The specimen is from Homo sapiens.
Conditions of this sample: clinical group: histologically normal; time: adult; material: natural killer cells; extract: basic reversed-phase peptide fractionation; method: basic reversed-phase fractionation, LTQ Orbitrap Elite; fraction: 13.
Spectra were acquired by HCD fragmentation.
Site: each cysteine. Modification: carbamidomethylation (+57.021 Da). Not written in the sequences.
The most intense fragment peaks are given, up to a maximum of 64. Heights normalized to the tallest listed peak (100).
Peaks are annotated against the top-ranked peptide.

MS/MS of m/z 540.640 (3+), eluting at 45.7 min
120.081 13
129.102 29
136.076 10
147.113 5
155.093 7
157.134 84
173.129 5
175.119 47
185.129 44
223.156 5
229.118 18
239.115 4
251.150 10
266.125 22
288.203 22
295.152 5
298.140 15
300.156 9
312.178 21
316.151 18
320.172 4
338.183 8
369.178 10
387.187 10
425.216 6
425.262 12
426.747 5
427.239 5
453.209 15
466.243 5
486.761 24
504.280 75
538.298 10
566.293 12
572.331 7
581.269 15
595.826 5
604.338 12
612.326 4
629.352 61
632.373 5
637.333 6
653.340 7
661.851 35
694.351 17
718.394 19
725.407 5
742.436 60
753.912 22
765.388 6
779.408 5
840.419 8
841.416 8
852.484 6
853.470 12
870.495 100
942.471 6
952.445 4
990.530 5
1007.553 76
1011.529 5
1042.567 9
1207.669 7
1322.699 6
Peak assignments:
y1 +R	175.119
y2 +H	312.178
y3 +I	425.262
y4 +F	572.331
y5 +G	629.352
y6 +L	742.436
y7 +Q	870.495
y8 +H	1007.553
y8++	504.280
y10 +SI	1207.669
y10++	604.338
y11 +D	1322.699
y11++	661.851
y12++ +I	718.394
y13++ +A	753.912
b2 +LA	185.129
y2-NH3	295.152
y5-NH3	612.326
y6-NH3	725.407
y7-NH3	853.470
y7-NH3++	427.239
y8-NH3	990.530
y10-NH3++	595.826
y11-NH3++	653.340
a2	157.134
int IH-CO	223.156
int ID	229.118
int IH	251.150
int HQ	266.125
int IDS-H2O	298.140
int AID	300.156
int IDS	316.151
int SIH-H2O	320.172
int SIH	338.183
int AIDS	387.187
int DSIH	453.209
int SIHQ	466.243
immonium F	120.081
First choice: LAIDSIHQLGFIHR [very high, 99%]
Monoisotopic mass: 1618.8944 Da; Share of listed intensity explained: 78%; Backbone bonds with an ion: 12 of 13; Protein match: Serine/threonine-protein kinase 38 (STK38, Q15208); Residues: 198-211; Residues the ladder does not order: S5-I6